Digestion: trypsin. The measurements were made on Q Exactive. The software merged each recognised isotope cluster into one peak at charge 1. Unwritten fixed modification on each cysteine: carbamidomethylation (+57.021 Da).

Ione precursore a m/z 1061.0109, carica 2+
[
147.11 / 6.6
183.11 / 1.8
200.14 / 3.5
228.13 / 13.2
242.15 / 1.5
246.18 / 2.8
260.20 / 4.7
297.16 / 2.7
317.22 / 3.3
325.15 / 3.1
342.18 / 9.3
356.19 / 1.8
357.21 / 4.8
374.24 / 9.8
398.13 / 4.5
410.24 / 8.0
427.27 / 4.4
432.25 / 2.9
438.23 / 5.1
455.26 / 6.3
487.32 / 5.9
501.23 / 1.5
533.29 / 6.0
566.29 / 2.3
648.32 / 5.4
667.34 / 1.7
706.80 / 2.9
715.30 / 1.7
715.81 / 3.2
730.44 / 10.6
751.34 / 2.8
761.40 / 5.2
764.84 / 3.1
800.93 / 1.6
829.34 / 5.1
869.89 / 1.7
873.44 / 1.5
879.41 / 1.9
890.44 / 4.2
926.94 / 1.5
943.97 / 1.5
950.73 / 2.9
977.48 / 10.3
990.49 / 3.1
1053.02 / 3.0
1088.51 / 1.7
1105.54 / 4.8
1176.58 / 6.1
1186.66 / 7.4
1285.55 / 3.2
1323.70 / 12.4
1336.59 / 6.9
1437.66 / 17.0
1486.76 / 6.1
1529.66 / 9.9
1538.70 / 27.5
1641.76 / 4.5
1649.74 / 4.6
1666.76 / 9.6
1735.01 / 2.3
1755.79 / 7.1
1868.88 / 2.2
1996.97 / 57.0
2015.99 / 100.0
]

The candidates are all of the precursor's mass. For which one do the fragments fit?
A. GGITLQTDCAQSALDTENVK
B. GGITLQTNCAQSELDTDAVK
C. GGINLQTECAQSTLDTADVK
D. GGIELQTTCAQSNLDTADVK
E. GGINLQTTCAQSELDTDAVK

E - GGINLQTTCAQSELDTDAVK.

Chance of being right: 99%
Matched peaks: y1 147.11, y2 246.18, y3 317.22, y4 432.25, y5 533.29, y6 648.32, y7 761.40, y8 890.44, y9 977.48, y10 1105.54, y11 1176.58, y12 1336.59, y13 1437.66, y14 1538.70, y15 1666.76, b3 228.13, b4 342.18, b5 455.26, y10-17 1088.51, y15-17 1649.74, b4-17 325.15, b5-17 438.23, b6-17 566.29, b7-17 667.34, a3 200.14, a5 427.27, internal NLQ 356.19